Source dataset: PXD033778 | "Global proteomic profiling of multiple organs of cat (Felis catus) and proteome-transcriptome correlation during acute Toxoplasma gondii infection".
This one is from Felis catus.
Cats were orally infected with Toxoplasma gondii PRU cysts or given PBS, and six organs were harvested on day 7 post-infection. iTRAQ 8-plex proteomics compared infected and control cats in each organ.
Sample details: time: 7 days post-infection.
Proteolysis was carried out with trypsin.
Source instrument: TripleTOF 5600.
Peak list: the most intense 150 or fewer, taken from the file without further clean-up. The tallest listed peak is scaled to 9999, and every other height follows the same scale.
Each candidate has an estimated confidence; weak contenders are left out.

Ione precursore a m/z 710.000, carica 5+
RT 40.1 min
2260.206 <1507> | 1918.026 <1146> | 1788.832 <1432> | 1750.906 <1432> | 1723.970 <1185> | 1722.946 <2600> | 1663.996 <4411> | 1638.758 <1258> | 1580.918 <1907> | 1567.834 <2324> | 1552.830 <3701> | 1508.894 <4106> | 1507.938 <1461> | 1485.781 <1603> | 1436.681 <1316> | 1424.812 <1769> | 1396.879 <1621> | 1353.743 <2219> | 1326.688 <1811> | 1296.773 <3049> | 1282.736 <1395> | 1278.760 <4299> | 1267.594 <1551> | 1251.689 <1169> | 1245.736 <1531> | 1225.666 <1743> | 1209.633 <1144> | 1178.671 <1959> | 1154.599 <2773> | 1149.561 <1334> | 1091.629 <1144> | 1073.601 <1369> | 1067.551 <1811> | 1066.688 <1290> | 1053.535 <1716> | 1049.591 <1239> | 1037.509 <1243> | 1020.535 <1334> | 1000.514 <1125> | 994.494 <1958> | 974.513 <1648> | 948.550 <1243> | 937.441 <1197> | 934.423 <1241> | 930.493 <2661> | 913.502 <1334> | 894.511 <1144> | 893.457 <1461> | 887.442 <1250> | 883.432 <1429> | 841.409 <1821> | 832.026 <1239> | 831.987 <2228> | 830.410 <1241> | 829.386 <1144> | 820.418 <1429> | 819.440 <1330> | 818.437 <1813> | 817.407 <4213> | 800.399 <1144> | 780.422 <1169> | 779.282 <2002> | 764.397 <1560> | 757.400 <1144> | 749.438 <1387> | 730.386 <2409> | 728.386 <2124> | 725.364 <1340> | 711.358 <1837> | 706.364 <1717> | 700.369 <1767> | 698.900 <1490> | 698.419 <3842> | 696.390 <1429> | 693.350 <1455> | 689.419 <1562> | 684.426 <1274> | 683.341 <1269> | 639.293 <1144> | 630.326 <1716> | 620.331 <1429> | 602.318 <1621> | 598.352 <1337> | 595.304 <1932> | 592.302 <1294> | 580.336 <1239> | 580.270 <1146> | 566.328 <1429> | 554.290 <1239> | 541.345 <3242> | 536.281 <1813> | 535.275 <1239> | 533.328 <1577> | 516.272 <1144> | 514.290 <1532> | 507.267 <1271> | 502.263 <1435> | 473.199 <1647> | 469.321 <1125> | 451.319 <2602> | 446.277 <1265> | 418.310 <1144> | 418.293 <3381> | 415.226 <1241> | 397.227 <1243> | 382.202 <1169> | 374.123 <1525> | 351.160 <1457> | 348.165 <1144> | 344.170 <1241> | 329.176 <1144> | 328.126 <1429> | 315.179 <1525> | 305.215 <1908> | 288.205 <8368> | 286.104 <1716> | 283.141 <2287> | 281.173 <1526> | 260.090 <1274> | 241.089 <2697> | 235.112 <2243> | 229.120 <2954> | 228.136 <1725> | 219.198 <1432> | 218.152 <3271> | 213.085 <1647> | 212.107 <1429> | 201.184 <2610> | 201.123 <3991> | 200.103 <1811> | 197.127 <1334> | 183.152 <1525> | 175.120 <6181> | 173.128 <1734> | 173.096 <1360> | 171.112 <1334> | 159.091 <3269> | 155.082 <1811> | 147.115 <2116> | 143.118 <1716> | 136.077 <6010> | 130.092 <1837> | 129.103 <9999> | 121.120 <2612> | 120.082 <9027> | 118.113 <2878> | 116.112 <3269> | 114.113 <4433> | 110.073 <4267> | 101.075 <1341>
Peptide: [iTRAQ8plex]-LSK[iTRAQ8plex]EETVLATVQALQTASHLSQQADLR (near certain, 99%)
Theoretical neutral mass: 3544.9674 Da
Bonds covered: 17 of 26
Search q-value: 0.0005
Organism: Felis catus
Neutral mass: 3544.964 Da
Identified fragments: 110.073: imm(H), 114.113: tag reporter, 116.112: tag reporter, 118.113: tag reporter, 121.120: tag reporter, 175.120: y1, 229.120: y4-NH3(2+), 288.205: y2, 305.215: cleaved tag, 418.293: b1, 469.321: b3(2+), 598.352: b5(2+), 602.318: y5, 689.419: b7-H2O(2+), 698.419: b7(2+), 730.386: y6, 800.399: y7-NH3, 817.407: y7, 831.987: b10-H2O(2+), 930.493: y8, 1066.688: b4, 1067.551: y9, 1154.599: y10, 1178.671: b5-NH3, 1278.760: b6-H2O, 1296.773: b6, 1326.688: y12, 1508.894: b8, 1567.834: y14, 1663.996: b10-NH3